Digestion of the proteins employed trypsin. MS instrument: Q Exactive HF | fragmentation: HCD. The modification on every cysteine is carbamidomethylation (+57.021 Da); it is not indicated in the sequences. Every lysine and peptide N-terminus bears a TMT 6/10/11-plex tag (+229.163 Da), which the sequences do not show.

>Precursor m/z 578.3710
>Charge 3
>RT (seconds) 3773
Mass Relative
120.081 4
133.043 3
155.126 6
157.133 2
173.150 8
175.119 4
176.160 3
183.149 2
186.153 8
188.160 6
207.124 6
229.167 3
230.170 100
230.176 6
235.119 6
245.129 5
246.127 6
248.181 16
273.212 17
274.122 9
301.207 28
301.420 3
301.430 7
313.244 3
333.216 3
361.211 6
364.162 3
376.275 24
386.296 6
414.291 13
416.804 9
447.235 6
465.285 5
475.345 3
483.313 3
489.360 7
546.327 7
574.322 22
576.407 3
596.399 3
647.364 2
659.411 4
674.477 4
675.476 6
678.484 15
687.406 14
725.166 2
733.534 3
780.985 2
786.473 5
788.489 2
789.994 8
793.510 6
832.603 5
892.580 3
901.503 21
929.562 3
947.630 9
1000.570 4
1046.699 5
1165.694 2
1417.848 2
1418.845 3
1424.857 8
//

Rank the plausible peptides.
ALCLVDVKK (0.99)

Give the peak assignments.
133.04 = Imm-C(cam) | 230.17 = whole tag | 273.21 = a1 | 301.21 = b1 | 376.28 = y1 | 386.30 = a2 | 414.29 = b2 | 416.80 = y3^2 | 546.33 = a3 | 574.32 = b3 | 659.41 = a4 | 687.41 = b4 | 733.53 = y2 | 786.47 = b5 | 832.60 = y3 | 901.50 = b6 | 947.63 = y4 | 1000.57 = b7 | 1046.70 = y5

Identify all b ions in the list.
b1, b2, b3, b4, b5, b6 and b7.

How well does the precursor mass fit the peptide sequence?
Theory gives m/z 578.3703; the error is then +1.3 ppm.